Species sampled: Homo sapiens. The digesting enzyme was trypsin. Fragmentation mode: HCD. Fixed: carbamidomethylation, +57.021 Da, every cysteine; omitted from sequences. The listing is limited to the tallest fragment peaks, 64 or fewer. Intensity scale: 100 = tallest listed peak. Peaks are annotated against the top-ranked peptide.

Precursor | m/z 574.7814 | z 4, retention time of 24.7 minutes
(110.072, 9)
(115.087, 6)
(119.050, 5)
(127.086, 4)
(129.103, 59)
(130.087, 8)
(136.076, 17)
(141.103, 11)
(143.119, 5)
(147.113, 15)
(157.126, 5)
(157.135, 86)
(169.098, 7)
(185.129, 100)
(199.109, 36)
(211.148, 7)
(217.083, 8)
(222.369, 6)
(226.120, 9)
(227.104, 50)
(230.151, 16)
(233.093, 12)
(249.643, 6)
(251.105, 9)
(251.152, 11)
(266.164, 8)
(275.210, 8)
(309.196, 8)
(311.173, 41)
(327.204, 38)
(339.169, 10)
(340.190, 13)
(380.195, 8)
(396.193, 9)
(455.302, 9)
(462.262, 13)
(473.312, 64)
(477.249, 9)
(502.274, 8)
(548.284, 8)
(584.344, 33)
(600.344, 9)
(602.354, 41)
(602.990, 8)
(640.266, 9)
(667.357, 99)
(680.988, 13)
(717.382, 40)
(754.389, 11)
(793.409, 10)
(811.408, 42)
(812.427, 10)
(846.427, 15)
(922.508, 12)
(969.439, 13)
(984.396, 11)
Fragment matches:
mz,ion
147.113,y1
275.210,y2
473.312,y4
602.354,y5
717.382,y6
846.427,y7
680.988,y18³⁺
185.129,b2
129.103,y1-H2O
130.087,y1-NH3
455.302,y4-H2O
584.344,y5-H2O
157.135,a2
309.196,int PTK-H2O
327.204,int PTK
340.190,int PEL
380.195,int ELH
477.249,int PELH
110.072,immonium H
Peptide candidates:
#1 IAAPELHKGDSDSEEDEPTKK (fairly confident)
Elemental formula: C96H154N26O39
Monoisotopic mass: 2295.0866 Da
Mass error: +4.3 ppm
Intensity explained: 51%
Cleavages seen: 8 of 20
From protein: Proline-rich protein PRCC (PRCC, Q92733)
Position in protein: 147-167
Order taken from the database: I1-A2, P4-E14, P18-T19